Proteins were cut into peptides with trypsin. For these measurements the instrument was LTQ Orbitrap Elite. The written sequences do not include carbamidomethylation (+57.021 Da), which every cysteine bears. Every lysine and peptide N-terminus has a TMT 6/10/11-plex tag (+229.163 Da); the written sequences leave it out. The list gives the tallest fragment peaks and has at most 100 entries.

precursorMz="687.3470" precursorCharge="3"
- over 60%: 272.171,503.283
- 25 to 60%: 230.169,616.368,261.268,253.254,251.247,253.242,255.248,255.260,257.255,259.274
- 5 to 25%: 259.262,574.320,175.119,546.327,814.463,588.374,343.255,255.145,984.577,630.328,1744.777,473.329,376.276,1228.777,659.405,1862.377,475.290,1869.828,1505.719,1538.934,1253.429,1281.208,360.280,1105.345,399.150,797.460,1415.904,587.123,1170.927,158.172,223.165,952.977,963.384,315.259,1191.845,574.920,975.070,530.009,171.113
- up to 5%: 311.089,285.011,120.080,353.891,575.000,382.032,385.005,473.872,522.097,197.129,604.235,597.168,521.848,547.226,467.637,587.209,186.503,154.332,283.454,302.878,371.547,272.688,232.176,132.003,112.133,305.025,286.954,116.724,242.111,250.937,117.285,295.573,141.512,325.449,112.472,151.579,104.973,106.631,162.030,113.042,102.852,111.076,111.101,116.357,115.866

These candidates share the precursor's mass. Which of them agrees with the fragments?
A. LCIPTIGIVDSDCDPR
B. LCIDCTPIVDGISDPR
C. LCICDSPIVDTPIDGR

Candidate A.

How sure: very strong
Assigned peaks: 175.119 = y1; 272.171 = y2; 547.226 = y4; 963.384 = y8; 343.255 = b1; 503.283 = b2; 616.368 = b3; 814.463 = b5; 984.577 = b7; 255.145 = y2-17; 315.259 = a1; 475.290 = a2; 588.374 = a3; 230.169 = intact tag